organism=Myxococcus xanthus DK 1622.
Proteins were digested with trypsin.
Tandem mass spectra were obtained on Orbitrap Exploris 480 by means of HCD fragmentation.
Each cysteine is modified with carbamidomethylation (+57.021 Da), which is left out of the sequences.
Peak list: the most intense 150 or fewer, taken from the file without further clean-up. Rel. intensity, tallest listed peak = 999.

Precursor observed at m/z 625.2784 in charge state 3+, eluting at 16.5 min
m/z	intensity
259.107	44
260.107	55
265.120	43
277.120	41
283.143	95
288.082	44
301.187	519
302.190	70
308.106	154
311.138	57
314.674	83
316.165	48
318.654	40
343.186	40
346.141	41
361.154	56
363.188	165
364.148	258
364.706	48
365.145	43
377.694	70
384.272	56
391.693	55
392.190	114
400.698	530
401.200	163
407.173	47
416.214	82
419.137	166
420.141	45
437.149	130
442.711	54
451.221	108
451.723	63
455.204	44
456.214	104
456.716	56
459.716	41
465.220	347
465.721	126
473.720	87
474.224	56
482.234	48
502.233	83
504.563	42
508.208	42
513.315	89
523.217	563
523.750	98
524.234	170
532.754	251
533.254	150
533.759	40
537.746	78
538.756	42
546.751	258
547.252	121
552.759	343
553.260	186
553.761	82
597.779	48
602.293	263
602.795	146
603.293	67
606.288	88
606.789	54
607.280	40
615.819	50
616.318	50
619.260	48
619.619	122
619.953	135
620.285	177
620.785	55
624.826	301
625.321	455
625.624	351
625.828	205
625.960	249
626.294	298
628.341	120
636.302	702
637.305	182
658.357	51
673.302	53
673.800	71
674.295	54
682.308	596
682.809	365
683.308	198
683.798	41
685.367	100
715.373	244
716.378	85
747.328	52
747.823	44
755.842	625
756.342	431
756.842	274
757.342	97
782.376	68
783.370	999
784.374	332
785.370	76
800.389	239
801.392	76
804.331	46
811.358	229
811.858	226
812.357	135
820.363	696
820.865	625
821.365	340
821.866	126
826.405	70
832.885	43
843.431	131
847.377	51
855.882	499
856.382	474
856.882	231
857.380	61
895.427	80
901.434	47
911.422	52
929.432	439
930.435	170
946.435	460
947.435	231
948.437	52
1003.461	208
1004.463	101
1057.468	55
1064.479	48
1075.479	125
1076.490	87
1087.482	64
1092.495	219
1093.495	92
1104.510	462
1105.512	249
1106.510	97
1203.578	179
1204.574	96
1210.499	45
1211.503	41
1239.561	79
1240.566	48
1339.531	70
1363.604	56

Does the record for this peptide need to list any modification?
None.

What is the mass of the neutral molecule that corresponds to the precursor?
It is 1872.813 Da, since (m/z − 1.00728) × 3 gives that value.

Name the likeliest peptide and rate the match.
YAEFCVTCQGNKDGPK, very high, 99%

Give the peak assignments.
* 301.187 = y3
* 302.190 = y3 isotope
* 346.141 = b3-H2O
* 361.154 = int CVT
* 364.148 = b3
* 407.173 = int FCV
* 416.214 = y4
* 419.137 = int EFC-H2O
* 420.141 = int EFC-H2O isotope
* 437.149 = int EFC
* 502.233 = y9++
* 552.759 = y10++
* 553.260 = y10++ isotope
* 553.761 = y10++ 2nd isotope
* 602.293 = y11++
* 602.795 = y11++ isotope
* 603.293 = y11++ 2nd isotope
* 658.357 = y6
* 673.302 = y12-H2O++
* 673.800 = y12-NH3++
* 682.308 = y12++
* 682.809 = y12++ isotope
* 683.308 = y12++ 2nd isotope
* 715.373 = y7
* 716.378 = y7 isotope
* 747.328 = y13-NH3++
* 747.823 = y13-NH3++ isotope
* 755.842 = y13++
* 756.342 = y13++ isotope
* 756.842 = y13++ 2nd isotope
* 757.342 = y13++ 3rd isotope
* 811.358 = y14-H2O++
* 811.858 = y14-H2O++ isotope
* 812.357 = y14-H2O++ 2nd isotope
* 820.363 = y14++
* 820.865 = y14++ isotope
* 821.365 = y14++ 2nd isotope
* 821.866 = y14++ 3rd isotope
* 826.405 = y8-NH3
* 843.431 = y8
* 855.882 = y15++
* 856.382 = y15++ isotope
* 856.882 = y15++ 2nd isotope
* 857.380 = y15++ 3rd isotope
* 1003.461 = y9
* 1004.463 = y9 isotope
* 1087.482 = y10-NH3
* 1104.510 = y10
* 1105.512 = y10 isotope
* 1106.510 = y10 2nd isotope
* 1203.578 = y11
* 1204.574 = y11 isotope
* 1363.604 = y12

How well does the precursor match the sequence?
The m/z should be 625.2784 in theory, so the error is -0.1 ppm.